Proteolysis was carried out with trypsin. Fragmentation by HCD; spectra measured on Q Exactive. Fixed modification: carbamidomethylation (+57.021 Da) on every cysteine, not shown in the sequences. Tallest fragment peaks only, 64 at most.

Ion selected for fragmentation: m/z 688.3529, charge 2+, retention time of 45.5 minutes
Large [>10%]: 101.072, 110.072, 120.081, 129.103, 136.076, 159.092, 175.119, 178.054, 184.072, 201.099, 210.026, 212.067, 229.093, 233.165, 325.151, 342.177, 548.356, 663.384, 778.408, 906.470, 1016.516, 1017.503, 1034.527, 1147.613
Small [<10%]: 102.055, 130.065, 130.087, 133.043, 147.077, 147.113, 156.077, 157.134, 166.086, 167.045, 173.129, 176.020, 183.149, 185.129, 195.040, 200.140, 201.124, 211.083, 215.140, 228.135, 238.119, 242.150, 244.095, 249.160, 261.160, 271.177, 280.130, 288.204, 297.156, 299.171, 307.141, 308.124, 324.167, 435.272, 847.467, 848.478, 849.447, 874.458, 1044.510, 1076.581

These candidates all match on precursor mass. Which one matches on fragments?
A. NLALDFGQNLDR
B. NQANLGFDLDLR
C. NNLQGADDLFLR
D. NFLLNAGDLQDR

C
Per candidate, the matched b and y ions number 3 for A, 3 for B, 12 for C and 1 for D.

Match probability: 99%
Explained peaks: immonium Q (101.072), immonium F (120.081), y_1+ (175.119), internal NL-CO (200.140), a_2+ (201.099), b_2-H2O+ (211.083), b_2-NH3+ (212.067), internal NL (228.135), b_2+ (229.093), internal LF-CO (233.165), internal LQ (242.150), internal GAD (244.095), internal LF (261.160), y_2-NH3+ (271.177), y_2+ (288.204), internal LQG (299.171), b_3-H2O+ (324.167), b_3-NH3+ (325.151), b_3+ (342.177), y_3+ (435.272), y_4+ (548.356), y_5+ (663.384), y_6+ (778.408), y_7+ (849.447), y_8+ (906.470), y_9-H2O+ (1016.516), y_9-NH3+ (1017.503), y_9+ (1034.527), y_10+ (1147.613)